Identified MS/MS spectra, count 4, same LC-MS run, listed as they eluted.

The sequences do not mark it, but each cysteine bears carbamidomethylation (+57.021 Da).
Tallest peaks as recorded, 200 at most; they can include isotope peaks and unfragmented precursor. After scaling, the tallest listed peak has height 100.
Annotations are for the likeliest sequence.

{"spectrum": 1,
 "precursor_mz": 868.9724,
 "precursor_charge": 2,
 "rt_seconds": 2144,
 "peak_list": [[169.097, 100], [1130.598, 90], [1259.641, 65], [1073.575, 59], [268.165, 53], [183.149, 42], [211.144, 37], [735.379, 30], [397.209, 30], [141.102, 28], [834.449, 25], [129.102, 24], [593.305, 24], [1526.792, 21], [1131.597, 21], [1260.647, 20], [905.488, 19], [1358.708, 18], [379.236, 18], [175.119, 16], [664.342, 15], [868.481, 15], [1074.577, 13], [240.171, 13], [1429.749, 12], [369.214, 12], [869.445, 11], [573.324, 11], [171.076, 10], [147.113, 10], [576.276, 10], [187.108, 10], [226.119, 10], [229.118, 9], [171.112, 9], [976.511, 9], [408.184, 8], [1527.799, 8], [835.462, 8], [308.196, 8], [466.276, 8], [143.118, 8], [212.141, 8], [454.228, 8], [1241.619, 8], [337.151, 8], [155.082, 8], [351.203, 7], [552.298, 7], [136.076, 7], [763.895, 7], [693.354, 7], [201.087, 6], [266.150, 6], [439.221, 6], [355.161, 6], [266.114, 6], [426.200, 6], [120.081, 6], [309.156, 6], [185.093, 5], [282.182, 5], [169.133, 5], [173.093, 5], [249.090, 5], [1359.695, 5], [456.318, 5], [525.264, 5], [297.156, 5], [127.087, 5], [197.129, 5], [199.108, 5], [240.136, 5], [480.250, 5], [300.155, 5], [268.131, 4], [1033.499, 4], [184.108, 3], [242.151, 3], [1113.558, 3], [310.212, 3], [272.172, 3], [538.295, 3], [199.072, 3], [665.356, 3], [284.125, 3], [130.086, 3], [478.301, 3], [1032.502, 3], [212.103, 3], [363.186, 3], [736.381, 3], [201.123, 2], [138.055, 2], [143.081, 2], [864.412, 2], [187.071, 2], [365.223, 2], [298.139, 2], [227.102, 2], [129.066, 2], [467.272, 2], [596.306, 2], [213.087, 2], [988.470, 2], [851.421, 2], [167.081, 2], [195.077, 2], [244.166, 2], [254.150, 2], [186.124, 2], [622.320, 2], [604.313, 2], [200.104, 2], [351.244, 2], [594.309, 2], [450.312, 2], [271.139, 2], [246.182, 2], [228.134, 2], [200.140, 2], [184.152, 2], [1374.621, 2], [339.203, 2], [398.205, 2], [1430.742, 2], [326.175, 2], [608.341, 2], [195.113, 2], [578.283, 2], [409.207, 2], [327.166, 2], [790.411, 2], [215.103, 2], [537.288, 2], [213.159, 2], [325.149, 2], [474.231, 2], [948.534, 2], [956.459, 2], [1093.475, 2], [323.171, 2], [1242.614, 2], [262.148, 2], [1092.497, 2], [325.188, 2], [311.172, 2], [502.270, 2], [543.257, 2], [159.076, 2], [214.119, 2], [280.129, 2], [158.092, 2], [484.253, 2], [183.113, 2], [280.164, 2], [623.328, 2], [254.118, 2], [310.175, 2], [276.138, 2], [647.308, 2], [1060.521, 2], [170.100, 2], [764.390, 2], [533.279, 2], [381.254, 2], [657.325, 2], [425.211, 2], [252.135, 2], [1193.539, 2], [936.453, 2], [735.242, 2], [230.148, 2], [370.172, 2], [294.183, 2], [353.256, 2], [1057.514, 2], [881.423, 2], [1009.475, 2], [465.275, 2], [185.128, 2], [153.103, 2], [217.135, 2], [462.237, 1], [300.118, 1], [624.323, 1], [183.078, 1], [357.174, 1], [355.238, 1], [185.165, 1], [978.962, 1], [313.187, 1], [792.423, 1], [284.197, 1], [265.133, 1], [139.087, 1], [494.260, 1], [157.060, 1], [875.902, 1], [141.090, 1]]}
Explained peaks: 175.12 y1 +R; 262.15 y2 +S; 425.21 y3 +Y; 593.31 y5 +PA; 664.34 y6 +A; 735.38 y7 +A; 834.45 y8 +V; 905.49 y9 +A; 976.51 y10 +A; 1073.58 y11 +P; 537.29 y11^2; 1130.60 y12 +G; 1259.64 y13 +E; 1358.71 y14 +V; 1429.75 y15 +A; 1526.79 y16 +P; 763.90 y16^2; 211.14 b2 +PL; 308.20 b3 +P; 379.24 b4 +A; 478.30 b5 +V; 158.09 y1-17; 408.18 y3-17; 576.28 y5-17; 647.31 y6-17; 480.25 y10-17^2; 1113.56 y12-17; 1241.62 y13-18; 183.15 a2; 127.09 int GP-28; 141.10 int PA-28; 143.08 int AA; 143.12 int AV-28; 155.08 int GP; 159.08 int EG-28; 169.10 int PA; 171.11 int AV; 187.07 int EG; 201.12 int VE-28; 226.12 int GPA; 229.12 int VE; 240.14 int PAA; 242.15 int AAV; 266.11 int EGP-18; 268.17 int PAV; 282.18 int LPA; 284.13 int EGP; 297.16 int GPAA; 300.16 int AVE; 311.17 int AAPA; 313.19 int AAVA; 339.20 int PAAV; 355.16 int EGPA; 397.21 int PAVE; 454.23 int PAVEG; 136.08 imm(Y); 170.10 int PA iso1; 184.15 a2 iso1; 594.31 y5 iso1; 736.38 y7 iso1; 764.39 y16^2 iso1; 1074.58 y11 iso1; 1131.60 y12 iso1; 1242.61 y13-18 iso1; 1260.65 y13 iso1; 1430.74 y15 iso1; 1527.80 y16 iso1
Interpretation: PLPAVEGPAAVAAPAYSR
Estimated confidence: very high
Other candidates: nothing close
Monoisotopic mass: 1735.9257 Da
Backbone bonds with an ion: 15 of 17
Residues whose order the peaks leave open: P1-L2, P14-A15

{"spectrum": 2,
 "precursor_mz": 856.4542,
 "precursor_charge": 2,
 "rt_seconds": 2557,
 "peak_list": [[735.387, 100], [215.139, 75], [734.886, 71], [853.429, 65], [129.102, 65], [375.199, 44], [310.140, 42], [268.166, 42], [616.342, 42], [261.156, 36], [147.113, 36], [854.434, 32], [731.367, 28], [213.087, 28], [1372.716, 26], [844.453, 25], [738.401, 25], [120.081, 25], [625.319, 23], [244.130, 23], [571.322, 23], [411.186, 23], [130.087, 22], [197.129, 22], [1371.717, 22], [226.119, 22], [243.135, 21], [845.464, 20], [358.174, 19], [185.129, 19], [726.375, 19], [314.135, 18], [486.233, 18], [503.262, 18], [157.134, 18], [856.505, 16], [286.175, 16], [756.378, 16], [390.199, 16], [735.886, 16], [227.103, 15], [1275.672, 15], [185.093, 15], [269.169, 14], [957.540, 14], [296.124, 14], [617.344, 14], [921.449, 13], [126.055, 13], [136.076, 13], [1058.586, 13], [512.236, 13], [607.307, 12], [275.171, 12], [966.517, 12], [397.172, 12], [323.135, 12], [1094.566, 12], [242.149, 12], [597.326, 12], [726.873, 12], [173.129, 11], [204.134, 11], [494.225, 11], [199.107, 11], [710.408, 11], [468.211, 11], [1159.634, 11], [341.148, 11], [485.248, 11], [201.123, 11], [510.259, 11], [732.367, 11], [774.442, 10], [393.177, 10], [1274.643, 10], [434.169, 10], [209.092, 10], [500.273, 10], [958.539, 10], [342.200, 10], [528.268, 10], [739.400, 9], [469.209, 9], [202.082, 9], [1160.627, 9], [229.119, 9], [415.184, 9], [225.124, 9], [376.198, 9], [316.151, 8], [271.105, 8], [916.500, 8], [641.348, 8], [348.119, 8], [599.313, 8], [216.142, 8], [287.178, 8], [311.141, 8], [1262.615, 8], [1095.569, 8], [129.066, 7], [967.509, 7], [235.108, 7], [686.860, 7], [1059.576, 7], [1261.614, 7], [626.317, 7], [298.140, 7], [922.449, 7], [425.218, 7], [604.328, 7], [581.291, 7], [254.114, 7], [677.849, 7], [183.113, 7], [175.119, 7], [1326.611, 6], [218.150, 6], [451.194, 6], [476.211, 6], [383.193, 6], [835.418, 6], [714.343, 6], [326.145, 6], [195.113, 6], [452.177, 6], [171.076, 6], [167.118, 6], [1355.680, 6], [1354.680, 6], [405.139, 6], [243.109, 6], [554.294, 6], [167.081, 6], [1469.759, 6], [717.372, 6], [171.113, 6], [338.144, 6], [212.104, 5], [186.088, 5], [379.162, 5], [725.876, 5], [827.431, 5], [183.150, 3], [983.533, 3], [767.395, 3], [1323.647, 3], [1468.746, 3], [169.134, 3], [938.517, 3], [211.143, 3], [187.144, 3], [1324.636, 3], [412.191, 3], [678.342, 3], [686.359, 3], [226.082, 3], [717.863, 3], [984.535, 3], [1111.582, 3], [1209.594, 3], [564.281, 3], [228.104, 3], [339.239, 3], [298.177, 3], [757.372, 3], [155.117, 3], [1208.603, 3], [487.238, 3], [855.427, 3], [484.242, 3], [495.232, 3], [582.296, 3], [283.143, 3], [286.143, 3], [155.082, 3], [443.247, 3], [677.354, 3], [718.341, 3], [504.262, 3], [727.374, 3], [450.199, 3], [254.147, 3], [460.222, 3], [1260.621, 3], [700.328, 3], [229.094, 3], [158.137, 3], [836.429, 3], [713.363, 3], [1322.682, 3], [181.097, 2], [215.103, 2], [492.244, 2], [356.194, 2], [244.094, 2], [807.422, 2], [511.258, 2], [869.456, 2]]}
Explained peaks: 147.11 y1 +K; 261.16 y2 +N; 375.20 y3 +N; 503.26 y4 +Q; 616.34 y5 +L; 731.37 y6 +D; 844.45 y7 +L; 957.54 y8 +L; 1058.59 y9 +T; 1159.63 y10 +T; 1371.72 y12 +PD; 686.36 y12^2; 734.89 y13^2 +P; 243.14 b2 +EL; 129.10 y1-18; 130.09 y1-17; 244.13 y2-17; 358.17 y3-17; 485.25 y4-18; 486.23 y4-17; 599.31 y5-17; 713.36 y6-18; 714.34 y6-17; 827.43 y7-17; 1354.68 y12-17; 677.35 y12-18^2; 677.85 y12-17^2; 725.88 y13-18^2; 726.38 y13-17^2; 225.12 b2-18; 215.14 a2; 296.12 int PDT-18; 310.14 int PPD; 314.14 int PDT; 342.20 int LLD; 356.19 int LQN; 411.19 int PPDT; 415.18 int PDTT; 443.25 int TLLD; 512.24 int PPDTT; 528.27 int PDTTL; 625.32 int PPDTTL; 641.35 int PDTTLL; 216.14 a2 iso1; 311.14 int PPD iso1; 412.19 int PPDT iso1; 487.24 y4-17 iso1; 504.26 y4 iso1; 617.34 y5 iso1; 626.32 int PPDTTL iso1; 686.86 y12^2 iso1; 726.87 y13-17^2 iso1; 727.37 y13-17^2 iso2; 732.37 y6 iso1; 735.39 y13^2 iso1; 735.89 y13^2 iso2; 845.46 y7 iso1; 958.54 y8 iso1; 1160.63 y10 iso1; 1355.68 y12-17 iso1; 1372.72 y12 iso1
Interpretation: ELPPDTTLLDLQNNK selected as M+1
Estimated confidence: very high
Other candidates: nothing close
Monoisotopic mass: 1709.8836 Da
Backbone bonds with an ion: 12 of 14
Taxon: Felis catus
Residues whose order the peaks leave open: E1-L2, P4-D5

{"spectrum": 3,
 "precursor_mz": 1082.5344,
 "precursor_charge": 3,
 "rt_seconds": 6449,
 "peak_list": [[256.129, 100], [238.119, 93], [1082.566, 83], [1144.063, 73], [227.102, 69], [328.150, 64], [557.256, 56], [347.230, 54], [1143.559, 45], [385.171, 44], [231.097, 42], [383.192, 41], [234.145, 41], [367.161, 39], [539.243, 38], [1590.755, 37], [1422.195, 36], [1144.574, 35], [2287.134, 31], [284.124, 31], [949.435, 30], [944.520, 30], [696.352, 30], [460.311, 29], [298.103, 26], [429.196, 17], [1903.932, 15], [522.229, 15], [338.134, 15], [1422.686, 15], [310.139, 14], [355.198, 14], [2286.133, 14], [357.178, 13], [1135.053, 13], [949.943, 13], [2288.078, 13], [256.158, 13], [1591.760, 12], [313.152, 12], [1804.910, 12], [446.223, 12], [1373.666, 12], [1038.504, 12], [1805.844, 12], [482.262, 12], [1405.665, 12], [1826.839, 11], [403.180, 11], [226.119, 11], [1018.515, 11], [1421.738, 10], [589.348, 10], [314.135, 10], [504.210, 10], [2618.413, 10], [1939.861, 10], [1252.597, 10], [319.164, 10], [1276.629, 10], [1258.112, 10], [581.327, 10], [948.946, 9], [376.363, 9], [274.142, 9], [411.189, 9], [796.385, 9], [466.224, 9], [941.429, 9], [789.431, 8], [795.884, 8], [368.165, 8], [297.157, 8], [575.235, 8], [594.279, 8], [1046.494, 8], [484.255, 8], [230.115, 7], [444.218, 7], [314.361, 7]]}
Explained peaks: 234.15 y2 +SK; 347.23 y3 +L; 460.31 y4 +I; 589.35 y5 +E; 789.43 y7 +AE; 1276.63 y11; 1405.67 y12 +E; 1590.76 y14 +GK; 795.88 y14^2; 1804.91 y16 +VN[Deamidated]; 1903.93 y17 +V; 2286.13 y21; 1143.56 y21^2; 1258.11 y23^2 +TQ; 274.14 b3 +ATT; 403.18 b4 +E; 1135.05 y21-17^2; 256.13 b3-18; 385.17 b4-18; 941.43 b9-18; 284.12 int PEG; 310.14 int TEP-18; 328.15 int TEP; 383.19 int PEGV; 429.20 int TTEP; 482.26 int PEGVV; 557.26 int PETTQ; 581.33 int PEGVVV; 796.39 y14^2 iso1; 1144.06 y21^2 iso1; 1144.57 y21^2 iso2; 1591.76 y14 iso1; 2287.13 y21 iso1
Interpretation: ATTEPETTQPEGVVVN[Deamidated]GKEEEQTAEEILSK selected as M+1
Estimated confidence: high
Other candidates: nothing close
Monoisotopic mass: 3243.5518 Da
Backbone bonds with an ion: 14 of 29
Taxon: Felis catus
Residues whose order the peaks leave open: A1-T3, P5-T7, T8-Q9, P10-V13, V15-N16, G17-K18, E20-T23, A24-E25, S29-K30

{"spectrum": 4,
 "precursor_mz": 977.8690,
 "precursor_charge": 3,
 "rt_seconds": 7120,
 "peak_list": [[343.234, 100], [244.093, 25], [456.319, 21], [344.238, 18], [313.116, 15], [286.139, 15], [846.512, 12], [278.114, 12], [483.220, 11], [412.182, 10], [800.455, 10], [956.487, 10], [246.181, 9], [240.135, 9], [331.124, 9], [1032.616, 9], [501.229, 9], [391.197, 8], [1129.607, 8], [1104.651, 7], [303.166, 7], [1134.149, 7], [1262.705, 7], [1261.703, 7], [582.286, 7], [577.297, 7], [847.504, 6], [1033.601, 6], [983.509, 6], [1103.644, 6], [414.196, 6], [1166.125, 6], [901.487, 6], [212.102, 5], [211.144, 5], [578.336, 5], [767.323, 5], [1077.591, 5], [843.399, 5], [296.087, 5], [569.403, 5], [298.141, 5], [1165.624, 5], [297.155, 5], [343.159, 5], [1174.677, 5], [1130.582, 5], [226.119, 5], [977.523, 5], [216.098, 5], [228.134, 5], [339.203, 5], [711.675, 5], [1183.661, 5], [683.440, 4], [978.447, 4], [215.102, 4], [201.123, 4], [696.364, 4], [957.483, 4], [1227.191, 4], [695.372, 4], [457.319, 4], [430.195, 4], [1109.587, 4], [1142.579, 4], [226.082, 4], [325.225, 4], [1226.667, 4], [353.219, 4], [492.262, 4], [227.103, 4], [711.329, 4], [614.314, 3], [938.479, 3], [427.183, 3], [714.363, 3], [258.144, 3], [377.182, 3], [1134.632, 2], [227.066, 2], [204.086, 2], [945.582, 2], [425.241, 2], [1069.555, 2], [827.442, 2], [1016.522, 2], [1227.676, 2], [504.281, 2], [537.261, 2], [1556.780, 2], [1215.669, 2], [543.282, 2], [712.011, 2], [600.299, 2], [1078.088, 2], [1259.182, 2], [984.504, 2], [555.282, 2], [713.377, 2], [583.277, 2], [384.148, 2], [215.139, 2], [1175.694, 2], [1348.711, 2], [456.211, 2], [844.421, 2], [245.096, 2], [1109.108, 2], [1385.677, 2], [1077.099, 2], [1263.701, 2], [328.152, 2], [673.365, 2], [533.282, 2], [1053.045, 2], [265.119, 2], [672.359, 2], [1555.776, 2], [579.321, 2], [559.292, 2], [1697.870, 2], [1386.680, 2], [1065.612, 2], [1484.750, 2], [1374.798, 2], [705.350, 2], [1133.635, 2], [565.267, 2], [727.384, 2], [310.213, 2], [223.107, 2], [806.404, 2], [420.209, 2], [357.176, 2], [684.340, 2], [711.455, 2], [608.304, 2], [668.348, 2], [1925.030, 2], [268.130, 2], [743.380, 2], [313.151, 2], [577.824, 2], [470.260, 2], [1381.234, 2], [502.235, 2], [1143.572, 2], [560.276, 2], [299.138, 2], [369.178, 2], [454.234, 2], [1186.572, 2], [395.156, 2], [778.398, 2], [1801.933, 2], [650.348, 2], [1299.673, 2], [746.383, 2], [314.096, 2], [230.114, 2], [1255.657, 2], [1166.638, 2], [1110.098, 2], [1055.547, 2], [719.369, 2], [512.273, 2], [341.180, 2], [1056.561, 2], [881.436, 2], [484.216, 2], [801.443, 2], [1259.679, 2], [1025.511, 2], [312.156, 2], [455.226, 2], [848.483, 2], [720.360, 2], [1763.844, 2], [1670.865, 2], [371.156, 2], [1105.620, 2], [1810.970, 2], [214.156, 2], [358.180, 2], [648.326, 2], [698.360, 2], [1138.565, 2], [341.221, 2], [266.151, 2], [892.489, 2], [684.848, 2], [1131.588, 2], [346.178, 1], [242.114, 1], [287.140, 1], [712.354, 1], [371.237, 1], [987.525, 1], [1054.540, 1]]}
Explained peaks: 246.18 y2 +VK; 343.23 y3 +P; 456.32 y4 +L; 569.40 y5 +L; 683.44 y6 +N; 846.51 y7 +Y; 945.58 y8 +V; 1032.62 y9 +S; 1103.64 y10 +A; 1174.68 y11 +A; 1261.70 y12 +S; 1374.80 y13 +L; 1109.11 y20^2; 1165.62 y21^2 +L; 286.14 b3 +AVD; 414.20 b4 +Q; 501.23 b5 +S; 600.30 b6 +V; 713.38 b7 +L; 1129.61 b10 +LM[Oxidation]R; 1226.67 b11 +P; 1555.78 b14 +EAE; 778.40 b14^2; 325.23 y3-18; 892.49 y17-17^2; 1077.10 y20-64^2; 268.13 b3-18; 483.22 b5-18; 582.29 b6-18; 583.28 b6-17; 695.37 b7-18; 696.36 b7-17; 956.49 b9-17; 1065.61 b10-64; 705.35 b13-17^2; 258.14 a3; 201.12 int LS; 211.14 int LP; 212.10 int SAA-18; 215.10 int VD; 216.10 int QS; 227.10 int PE; 228.13 int NL; 230.11 int SAA; 244.09 int DQ; 278.11 int YN; 298.14 int PEA; 310.21 int LPV; 313.12 int DQS-18; 331.12 int DQS; 341.22 int NLL; 343.16 int VDQ; 377.18 int VYN; 391.20 int YNL; 427.18 int PEAE; 430.20 int VDQS; 504.28 int YNLL; 245.10 int DQ iso1; 287.14 b3 iso1; 344.24 y3 iso1; 457.32 y4 iso1; 502.24 b5 iso1; 957.48 b9-17 iso1; 1104.65 y10 iso1; 1166.13 y21^2 iso1; 1227.68 b11 iso1; 1262.71 y12 iso1; 1263.70 y12 iso2; 1556.78 b14 iso1
Interpretation: AVDQSVLLM[Oxidation]RPEAELSAASVYNLLPVK selected as M+2
Estimated confidence: high
Other candidates: nothing close
Monoisotopic mass: 2928.5630 Da
Backbone bonds with an ion: 19 of 26
Taxon: Felis catus
Residues whose order the peaks leave open: A1-D3, L8-R10, E12-E14, V26-K27

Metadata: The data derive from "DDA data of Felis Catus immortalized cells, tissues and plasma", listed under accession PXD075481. Organism(s): Felis catus. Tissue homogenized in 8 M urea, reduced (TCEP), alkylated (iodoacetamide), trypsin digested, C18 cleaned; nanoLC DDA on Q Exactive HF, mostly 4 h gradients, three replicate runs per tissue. Recorded for this sample: material: brain tissue; health: healthy. Protein digestion was performed with trypsin. The instrument in this experiment was Q Exactive HF; ions were fragmented by HCD.